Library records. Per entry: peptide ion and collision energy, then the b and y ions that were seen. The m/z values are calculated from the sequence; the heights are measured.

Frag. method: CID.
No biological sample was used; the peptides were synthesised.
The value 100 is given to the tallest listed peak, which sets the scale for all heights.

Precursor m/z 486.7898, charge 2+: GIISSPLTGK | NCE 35
(401.7371 100%) y8 2+
(689.3828 73%) y7
(602.3508 65%) y6
(802.4669 39%) y8
(371.2289 33%) b4
(284.1969 23%) b3
(515.3188 23%) y5
(458.2609 16%) b5
(171.1128 11%) b2
(305.1819 4%) y3
(258.1630 3%) y5 2+
(769.4454 3%) b8
(826.4669 3%) b9
(147.1128 2%) y1
(204.1343 2%) y2
(668.3978 2%) b7
(345.1951 1%) y7 2+

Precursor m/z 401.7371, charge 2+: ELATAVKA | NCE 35
(218.1499 100%) y2
(388.2554 71%) y4
(317.2183 34%) y3
(489.3031 24%) y5
(560.3402 22%) y6
(280.6738 9%) y6 2+
(243.1339 6%) b2
(357.2133 5%) b7 2+
(585.3243 4%) b6
(314.1711 3%) b3
(245.1552 2%) y5 2+
(486.2558 2%) b5
(713.4192 2%) b7
(415.2187 1%) b4

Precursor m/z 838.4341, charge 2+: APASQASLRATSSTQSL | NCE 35
(1054.5640 100%) b11
(1141.5961 54%) b12
(1228.6281 51%) b13
(729.3708 44%) b15 2+
(772.8868 44%) b16 2+
(622.3043 35%) y6
(882.4792 33%) b9
(953.5163 32%) b10
(1329.6757 26%) b14
(794.3890 25%) y8
(723.3519 23%) y7
(802.9156 16%) y16 2+
(950.4902 16%) y9
(448.2402 14%) y4
(535.2722 14%) y5
(1063.5742 10%) y10
(347.1925 9%) y3
(726.3781 9%) b8
(575.8068 4%) y11 2+
(613.2940 4%) b7
(675.3546 4%) y13 2+
(1349.7019 4%) y13
(455.2249 3%) b5
(527.7856 3%) b11 2+
(571.3016 3%) b12 2+
(611.3253 3%) y12 2+
(665.3415 3%) b14 2+
(754.3892 3%) y15 2+
(327.1663 2%) b4
(477.2618 2%) b10 2+
(614.8177 2%) b13 2+
(526.2620 1%) b6

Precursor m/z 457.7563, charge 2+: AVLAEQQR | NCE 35
(372.7036 100%) y6 2+
(631.3158 45%) y5
(744.3999 39%) y6
(560.2787 28%) y4
(284.1969 18%) b3
(171.1128 17%) b2
(431.2361 15%) y3
(355.2340 12%) b4
(303.1775 8%) y2
(175.1190 7%) y1
(484.2766 6%) b5
(422.2378 5%) y7 2+
(612.3351 5%) b6
(740.3937 5%) b7

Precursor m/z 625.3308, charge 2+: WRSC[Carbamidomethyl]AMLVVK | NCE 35
(1004.4805 100%) b8
(1103.5488 55%) b9
(905.4120 46%) b7
(453.2097 23%) b7 2+
(246.1812 18%) y2
(502.7439 18%) b8 2+
(792.3280 16%) b6
(907.4740 12%) y8
(589.3742 9%) y5
(345.2496 7%) y3
(396.6676 6%) b6 2+
(458.3337 6%) y4
(590.2504 6%) b4
(552.2781 5%) b9 2+
(661.2875 5%) b5
(343.1877 4%) b2
(410.7246 2%) y7 2+
(430.2197 2%) b3
(532.2912 2%) y9 2+
(820.4420 2%) y7
(331.1474 1%) b5 2+
(660.4113 1%) y6

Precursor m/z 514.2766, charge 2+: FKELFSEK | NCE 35
(752.3978 100%) b6
(440.7424 28%) y7 2+
(276.1707 21%) b2
(623.3399 21%) y5
(880.4775 19%) y7
(881.4404 16%) b7
(405.2133 13%) b3
(363.1874 9%) y3
(665.3657 6%) b5
(259.6523 5%) b4 2+
(147.1128 2%) y1

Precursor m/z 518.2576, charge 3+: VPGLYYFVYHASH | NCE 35
(678.8222 100%) y11 2+
(727.3486 80%) y12 2+
(593.7695 16%) y9 2+
(614.2681 16%) y5
(307.6377 8%) y5 2+
(451.2048 8%) y4
(512.2378 8%) y8 2+
(840.4291 8%) b7
(430.7061 4%) y7 2+
(650.3115 4%) y10 2+
(713.3365 4%) y6

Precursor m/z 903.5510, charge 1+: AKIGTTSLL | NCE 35
(772.4564 100%) b8
(659.3723 21%) b7
(704.4189 18%) y7
(572.3402 12%) b6
(471.2926 5%) b5
(832.5139 5%) y8
(591.3348 3%) y6
(370.2449 2%) b4
(534.3134 2%) y5
(313.2234 1%) b3

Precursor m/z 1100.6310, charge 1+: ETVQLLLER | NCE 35
(971.5884 100%) y8
(797.4767 20%) b7
(870.5407 17%) y7
(530.3297 12%) y4
(571.3086 12%) b5
(643.4138 9%) y5
(926.5193 9%) b8
(684.3926 7%) b6
(417.2456 5%) y3
(771.4723 5%) y6
(458.2245 3%) b4

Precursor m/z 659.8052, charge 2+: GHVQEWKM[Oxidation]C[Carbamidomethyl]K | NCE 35
(631.2944 100%) y9 2+
(586.7524 71%) b9 2+
(551.2573 53%) b5
(562.7650 53%) y8 2+
(1124.5227 47%) y8
(1025.4543 41%) y7
(454.1789 35%) y3
(768.3531 35%) y5
(294.1561 29%) b3
(582.2738 29%) y4
(865.4315 29%) b7
(897.3958 29%) y6
(737.3365 24%) b6
(195.0876 18%) b2
(422.2146 18%) b4
(513.2308 18%) y7 2+
(1172.4976 18%) b9
(307.1435 12%) y2
(449.2015 12%) y6 2+
(276.1323 6%) b5 2+
(1012.4669 6%) b8

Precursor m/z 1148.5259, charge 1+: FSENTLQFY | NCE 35
(967.4520 100%) b8
(820.3835 56%) b7
(785.3828 35%) y6
(692.3250 24%) b6
(914.4254 11%) y7
(457.2082 8%) y3
(579.2409 6%) b5
(570.2922 5%) y4
(671.3399 5%) y5
(478.1932 4%) b4

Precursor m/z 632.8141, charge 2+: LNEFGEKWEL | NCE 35
(567.2667 100%) b9 2+
(761.3828 24%) y6
(1037.4939 22%) y8
(908.4512 21%) y7
(1004.4836 21%) b8
(1133.5262 17%) b9
(575.3188 16%) y4
(576.2720 16%) y9 2+
(357.1768 14%) b3
(690.3093 12%) b6
(504.2453 11%) b4
(228.1343 10%) b2
(447.2238 9%) y3
(519.2505 8%) y8 2+
(502.7455 7%) b8 2+
(818.4043 7%) b7
(704.3614 6%) y5
(261.1445 4%) y2
(561.2667 3%) b5
(1151.5367 3%) y9
(454.7292 2%) y7 2+

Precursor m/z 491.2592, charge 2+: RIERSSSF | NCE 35
(408.7198 100%) b7 2+
(712.3260 51%) y6
(399.2350 46%) b3
(825.4101 39%) y7
(583.2834 33%) y5
(278.1717 29%) b4 2+
(253.1183 28%) y2
(166.0863 26%) y1
(365.2037 24%) b6 2+
(321.6877 19%) b5 2+
(413.2087 14%) y7 2+
(270.1924 10%) b2
(816.4323 6%) b7
(427.1823 4%) y4
(555.3362 4%) b4
(340.1503 2%) y3
(356.6667 2%) y6 2+
(292.1454 1%) y5 2+